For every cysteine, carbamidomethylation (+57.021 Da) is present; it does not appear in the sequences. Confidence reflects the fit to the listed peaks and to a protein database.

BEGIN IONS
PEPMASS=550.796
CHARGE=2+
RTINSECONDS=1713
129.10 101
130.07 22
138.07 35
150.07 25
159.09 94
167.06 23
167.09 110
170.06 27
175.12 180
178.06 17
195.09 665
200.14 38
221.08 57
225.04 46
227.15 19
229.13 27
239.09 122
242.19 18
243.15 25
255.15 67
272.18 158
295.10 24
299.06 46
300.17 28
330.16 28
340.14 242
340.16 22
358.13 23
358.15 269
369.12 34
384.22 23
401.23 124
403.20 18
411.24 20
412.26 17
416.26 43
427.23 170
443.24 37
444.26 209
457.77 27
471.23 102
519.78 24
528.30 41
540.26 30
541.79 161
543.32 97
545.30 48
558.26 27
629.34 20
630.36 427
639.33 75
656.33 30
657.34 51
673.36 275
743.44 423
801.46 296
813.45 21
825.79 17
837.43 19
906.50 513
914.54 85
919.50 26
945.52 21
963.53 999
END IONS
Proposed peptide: HGYIKPETR
Chance of being right: 75%
Ions assigned: 167.09 [a2] | 175.12 [y1] | 195.09 [b2] | 242.19 [int IK] | 300.17 [b5^2] | 330.16 [a3] | 340.14 [b3-H2O] | 358.15 [b3] | 443.24 [a4] | 471.23 [b4] | 541.79 [p-H2O^2] | 630.36 [y5] | 743.44 [y6] | 906.50 [y7] | 945.52 [y8-H2O] | 963.53 [y8]
Apparently also in the isolation window: WLKQEQLR [z=2] - 416.26 [y3] | 545.30 [y4] | 673.36 [y5] | 801.46 [y6] | 914.54 [y7]

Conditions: Digested with trypsin. The instrument in this experiment was Orbitrap Fusion.